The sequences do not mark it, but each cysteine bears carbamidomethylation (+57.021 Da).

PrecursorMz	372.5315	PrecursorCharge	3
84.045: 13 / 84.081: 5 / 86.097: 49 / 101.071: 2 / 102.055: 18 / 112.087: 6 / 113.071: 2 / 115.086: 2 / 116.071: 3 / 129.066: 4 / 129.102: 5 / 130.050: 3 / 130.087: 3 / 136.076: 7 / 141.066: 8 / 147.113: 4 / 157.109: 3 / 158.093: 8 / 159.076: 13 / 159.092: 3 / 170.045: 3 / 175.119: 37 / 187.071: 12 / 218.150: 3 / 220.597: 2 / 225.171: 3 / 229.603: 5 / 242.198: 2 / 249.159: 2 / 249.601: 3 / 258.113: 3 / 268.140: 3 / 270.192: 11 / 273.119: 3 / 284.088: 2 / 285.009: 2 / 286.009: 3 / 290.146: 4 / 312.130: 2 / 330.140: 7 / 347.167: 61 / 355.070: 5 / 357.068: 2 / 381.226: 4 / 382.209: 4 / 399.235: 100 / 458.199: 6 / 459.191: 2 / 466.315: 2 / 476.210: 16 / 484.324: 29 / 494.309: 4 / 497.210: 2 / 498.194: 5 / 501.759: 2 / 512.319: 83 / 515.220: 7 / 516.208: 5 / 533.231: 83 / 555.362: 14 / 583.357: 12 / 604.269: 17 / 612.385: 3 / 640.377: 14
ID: RLELAGEGDR
Conf.: 0.99
Mods: none
Matched intensity: 88%
Cleavages seen: 8 of 9
Protein: Putative lipoprotein (PBR_0364, D8DY15)
Protein positions: 474-483
Organism: Segatella baroniae
Order not fixed by the main ion series: R1-L2
Fragment matches: {"y1": 175.119, "y2": 290.146, "y3": 347.167, "y4": 476.210, "y5": 533.231, "y6": 604.269, "b2": 270.192, "b3": 399.235, "b4": 512.319, "b5": 583.357, "b6": 640.377, "y1-18": 157.109, "y1-17": 158.093, "y2-17": 273.119, "y3-17": 330.140, "y4-18": 458.199, "y4-18^2": 229.603, "y5-18": 515.220, "y5-17": 516.208, "y5-18^2": 258.113, "b3-18": 381.226, "b3-17": 382.209, "b4-18": 494.309, "a2": 242.198, "a4": 484.324, "a5": 555.362, "a6": 612.385, "internal-AG-28": 101.071, "internal-AG": 129.066, "internal-GE-28": 159.076, "internal-GE": 187.071, "imm. E-18": 84.045, "imm. L/I": 86.097, "imm. E": 102.055, "imm. R-17": 112.087}

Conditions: Sample organism: Segatella baroniae B14. Protein extraction, SDS-PAGE, in-gel tryptic digest, STAGE tips; nano-LC (C18, 110 min gradient) on Q Exactive HF-X, label-free quantification with MaxQuant. Conditions of this sample: strain: B14; material: cells; medium: M2-B. For digestion, trypsin was used. Ion dissociation was performed by HCD.